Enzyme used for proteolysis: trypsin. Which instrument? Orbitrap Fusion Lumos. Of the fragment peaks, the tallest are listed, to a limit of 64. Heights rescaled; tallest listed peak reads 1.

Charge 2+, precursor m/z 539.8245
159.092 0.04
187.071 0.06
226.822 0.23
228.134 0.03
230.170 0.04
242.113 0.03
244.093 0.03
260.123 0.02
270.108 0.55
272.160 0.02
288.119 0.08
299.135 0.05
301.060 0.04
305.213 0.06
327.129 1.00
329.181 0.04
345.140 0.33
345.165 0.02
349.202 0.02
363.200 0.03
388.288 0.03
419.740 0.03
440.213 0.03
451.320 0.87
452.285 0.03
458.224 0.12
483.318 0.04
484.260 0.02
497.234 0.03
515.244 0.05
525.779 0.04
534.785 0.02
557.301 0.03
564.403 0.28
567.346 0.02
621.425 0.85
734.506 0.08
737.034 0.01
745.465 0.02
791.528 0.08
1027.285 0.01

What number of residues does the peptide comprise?
Its length is 7 residues.

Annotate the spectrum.
y1 = 451.320 | y2 = 564.403 | y4 = 791.528 | b3 = 288.119 | b5 = 515.244 | b3-H2O = 270.108 | b5-H2O = 497.234 | a3 = 260.123 | cleaved tag = 305.213

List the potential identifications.
(ac)-ASSNLIK(tmtpro) [strong]

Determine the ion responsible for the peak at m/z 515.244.
At m/z 515.244: b5, corresponding to the first 5 residues (ASSNL), charge 1+.

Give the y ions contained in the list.
y1, y2 and y4.

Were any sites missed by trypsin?
No.